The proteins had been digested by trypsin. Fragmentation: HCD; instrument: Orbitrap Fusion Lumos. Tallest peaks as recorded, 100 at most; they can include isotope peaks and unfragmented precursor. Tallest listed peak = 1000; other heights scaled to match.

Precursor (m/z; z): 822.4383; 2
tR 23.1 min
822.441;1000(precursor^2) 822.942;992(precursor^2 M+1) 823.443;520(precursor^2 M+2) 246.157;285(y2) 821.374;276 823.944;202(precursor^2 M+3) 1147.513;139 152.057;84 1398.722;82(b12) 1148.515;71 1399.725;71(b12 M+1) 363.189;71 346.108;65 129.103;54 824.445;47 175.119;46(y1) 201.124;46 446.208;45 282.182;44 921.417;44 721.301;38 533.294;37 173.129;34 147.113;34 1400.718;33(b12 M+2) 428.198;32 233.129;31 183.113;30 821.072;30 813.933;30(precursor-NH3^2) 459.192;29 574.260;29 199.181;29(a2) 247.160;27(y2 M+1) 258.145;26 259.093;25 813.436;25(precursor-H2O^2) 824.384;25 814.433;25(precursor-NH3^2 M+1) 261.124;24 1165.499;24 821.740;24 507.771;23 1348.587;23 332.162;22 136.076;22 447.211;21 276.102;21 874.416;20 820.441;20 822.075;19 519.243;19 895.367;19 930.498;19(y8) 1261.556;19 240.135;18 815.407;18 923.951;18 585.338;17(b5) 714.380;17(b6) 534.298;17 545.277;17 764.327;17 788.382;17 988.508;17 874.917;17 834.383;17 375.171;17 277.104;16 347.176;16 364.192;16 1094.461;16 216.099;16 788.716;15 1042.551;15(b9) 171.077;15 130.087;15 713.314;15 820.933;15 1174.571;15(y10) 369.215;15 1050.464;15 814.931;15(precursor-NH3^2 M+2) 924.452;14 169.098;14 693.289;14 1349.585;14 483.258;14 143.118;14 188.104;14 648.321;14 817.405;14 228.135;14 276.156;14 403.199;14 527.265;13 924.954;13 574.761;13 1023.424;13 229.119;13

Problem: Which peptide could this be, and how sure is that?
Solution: IISRDESLQQIDAR
Probability correct: 0.98